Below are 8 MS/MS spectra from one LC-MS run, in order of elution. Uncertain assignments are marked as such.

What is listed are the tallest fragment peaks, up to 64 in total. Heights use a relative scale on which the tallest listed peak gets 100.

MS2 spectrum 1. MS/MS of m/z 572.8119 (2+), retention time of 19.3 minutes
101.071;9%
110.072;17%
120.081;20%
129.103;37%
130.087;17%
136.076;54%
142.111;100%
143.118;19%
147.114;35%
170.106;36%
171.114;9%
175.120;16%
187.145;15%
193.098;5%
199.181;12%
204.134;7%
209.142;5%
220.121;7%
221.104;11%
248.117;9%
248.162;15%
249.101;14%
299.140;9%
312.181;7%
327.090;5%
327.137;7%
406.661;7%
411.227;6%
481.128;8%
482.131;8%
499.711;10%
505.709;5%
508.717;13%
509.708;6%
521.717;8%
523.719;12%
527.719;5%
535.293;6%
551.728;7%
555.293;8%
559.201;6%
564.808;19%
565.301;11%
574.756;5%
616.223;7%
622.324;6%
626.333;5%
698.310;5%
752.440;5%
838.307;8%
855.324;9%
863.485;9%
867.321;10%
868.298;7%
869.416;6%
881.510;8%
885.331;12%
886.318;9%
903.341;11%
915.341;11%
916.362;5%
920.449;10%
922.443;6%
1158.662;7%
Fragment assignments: nothing assigned
First choice: no confident match

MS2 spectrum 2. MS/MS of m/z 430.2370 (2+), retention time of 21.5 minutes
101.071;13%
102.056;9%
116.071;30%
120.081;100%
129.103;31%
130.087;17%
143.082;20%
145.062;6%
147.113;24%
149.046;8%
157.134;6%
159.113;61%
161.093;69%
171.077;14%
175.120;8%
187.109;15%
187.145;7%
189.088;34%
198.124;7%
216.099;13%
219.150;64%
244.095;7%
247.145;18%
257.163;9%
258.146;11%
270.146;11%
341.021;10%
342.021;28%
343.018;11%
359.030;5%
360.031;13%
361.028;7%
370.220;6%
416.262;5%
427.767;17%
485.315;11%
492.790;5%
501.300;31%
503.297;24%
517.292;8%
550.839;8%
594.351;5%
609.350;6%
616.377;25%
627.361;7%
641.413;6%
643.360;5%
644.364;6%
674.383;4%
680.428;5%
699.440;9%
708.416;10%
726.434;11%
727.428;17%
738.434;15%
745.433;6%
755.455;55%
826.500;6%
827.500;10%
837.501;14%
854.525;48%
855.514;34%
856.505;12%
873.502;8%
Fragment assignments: y1 = 175.120, y3 = 416.262, y4 = 503.297, y5 = 616.377, y6 = 745.433, b2 = 244.095, y6-H2O = 727.428, a2 = 216.099, Imm-Q = 101.071, Imm-E = 102.056
First choice: NELSQLR
Probability: 0.80
Likely also present: TSVFVNRPLQK [z=3] - y1 = 147.113, b2 = 189.088, y4 = 485.315, y5 = 641.413, y6 = 755.455, y7 = 854.525

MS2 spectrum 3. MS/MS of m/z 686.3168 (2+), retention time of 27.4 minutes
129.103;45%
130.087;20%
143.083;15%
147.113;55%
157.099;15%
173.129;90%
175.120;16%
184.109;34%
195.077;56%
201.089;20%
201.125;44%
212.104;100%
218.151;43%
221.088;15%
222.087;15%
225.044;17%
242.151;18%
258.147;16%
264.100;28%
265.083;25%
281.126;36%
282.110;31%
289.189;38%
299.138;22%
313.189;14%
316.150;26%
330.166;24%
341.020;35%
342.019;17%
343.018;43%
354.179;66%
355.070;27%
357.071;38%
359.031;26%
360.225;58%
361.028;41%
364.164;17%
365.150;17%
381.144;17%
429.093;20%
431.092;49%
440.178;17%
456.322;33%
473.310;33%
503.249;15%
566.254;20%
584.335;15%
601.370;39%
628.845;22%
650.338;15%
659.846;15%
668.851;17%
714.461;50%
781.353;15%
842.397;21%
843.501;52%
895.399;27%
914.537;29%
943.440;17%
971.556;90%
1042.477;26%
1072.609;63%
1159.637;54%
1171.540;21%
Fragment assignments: nothing assigned
First choice: not identified

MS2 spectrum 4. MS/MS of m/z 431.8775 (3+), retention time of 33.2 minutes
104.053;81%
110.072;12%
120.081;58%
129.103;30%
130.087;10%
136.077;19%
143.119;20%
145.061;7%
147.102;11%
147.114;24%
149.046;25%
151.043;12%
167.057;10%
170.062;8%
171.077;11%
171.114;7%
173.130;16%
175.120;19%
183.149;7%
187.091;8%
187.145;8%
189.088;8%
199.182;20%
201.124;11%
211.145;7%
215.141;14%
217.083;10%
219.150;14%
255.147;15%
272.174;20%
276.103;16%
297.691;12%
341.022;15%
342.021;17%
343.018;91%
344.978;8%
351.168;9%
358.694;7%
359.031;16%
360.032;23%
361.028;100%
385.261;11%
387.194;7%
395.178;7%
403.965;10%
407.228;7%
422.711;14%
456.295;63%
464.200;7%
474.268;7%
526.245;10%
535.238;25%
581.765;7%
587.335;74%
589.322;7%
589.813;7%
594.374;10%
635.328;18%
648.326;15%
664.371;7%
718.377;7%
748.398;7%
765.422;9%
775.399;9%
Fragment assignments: nothing assigned
First choice: unknown

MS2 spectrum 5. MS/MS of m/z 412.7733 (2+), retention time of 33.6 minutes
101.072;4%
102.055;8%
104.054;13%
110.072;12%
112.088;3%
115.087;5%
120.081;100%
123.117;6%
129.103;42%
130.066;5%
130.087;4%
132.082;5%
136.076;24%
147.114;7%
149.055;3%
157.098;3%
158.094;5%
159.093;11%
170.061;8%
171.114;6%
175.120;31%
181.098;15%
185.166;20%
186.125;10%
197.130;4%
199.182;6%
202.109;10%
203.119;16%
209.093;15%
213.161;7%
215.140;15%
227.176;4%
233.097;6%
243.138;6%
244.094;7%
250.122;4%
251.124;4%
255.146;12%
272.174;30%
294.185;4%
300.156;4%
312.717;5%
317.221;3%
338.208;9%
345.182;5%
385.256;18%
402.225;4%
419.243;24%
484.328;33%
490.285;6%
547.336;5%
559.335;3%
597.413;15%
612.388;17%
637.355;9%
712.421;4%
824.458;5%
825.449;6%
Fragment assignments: y1 = 175.120, y2 = 272.174, y4 = 484.328, y5 = 612.388, b2 = 213.161, y1-NH3 = 158.094, y2-NH3 = 255.146, a2 = 185.166, Imm-Q = 101.072, Imm-R-NH3 = 112.088
First choice: LVQLVPR
Probability: 0.40

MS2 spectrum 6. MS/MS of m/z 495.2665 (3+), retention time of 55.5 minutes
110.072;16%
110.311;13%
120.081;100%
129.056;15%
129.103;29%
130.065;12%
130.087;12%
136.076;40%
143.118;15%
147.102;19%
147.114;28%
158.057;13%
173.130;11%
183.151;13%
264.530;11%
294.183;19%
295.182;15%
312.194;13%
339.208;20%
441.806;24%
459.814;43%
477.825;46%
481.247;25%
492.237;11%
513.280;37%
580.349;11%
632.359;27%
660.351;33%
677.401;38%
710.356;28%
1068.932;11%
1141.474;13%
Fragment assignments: nothing assigned
First choice: none found

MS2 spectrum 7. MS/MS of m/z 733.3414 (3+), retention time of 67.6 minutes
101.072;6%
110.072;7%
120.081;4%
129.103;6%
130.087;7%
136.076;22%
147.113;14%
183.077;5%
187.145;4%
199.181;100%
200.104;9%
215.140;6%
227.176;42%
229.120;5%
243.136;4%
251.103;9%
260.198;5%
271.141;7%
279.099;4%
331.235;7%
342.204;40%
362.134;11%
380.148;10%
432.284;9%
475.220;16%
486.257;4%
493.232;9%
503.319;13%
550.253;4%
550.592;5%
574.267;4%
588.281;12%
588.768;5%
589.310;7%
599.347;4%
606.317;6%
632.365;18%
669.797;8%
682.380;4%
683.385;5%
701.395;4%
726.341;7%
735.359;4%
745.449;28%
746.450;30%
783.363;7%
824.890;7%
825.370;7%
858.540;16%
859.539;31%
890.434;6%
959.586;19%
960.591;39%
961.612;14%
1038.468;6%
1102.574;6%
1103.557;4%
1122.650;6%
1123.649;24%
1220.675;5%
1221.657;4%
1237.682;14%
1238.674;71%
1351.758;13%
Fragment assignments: nothing assigned
First choice: unassigned
Several fragments fit a peptide of similar m/z: ILDYTIIEATAIK [z=2] - y1 = 147.113, b2 = 227.176, y2 = 260.198, y3 = 331.235, b3 = 342.204, y4 = 432.284, y5 = 503.319, b5 = 606.317, y6 = 632.365, y7 = 745.449

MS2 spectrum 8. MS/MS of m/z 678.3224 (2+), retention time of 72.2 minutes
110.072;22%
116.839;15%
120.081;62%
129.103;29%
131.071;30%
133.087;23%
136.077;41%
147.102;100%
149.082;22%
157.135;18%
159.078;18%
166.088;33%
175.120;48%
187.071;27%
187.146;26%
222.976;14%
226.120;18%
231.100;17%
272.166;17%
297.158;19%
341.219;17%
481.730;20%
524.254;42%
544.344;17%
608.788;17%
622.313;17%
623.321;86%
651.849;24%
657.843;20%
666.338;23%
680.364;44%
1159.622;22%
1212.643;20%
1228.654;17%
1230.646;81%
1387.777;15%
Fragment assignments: nothing assigned
First choice: no reliable match

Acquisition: Biological source: Saccharomyces cerevisiae. Conditions of this sample: material: mitochondria; genotype: fmp40 deletion; method: Orbitrap Exploris 480, DDA positive mode. The digesting enzyme was trypsin. For these spectra the fragmentation method was HCD.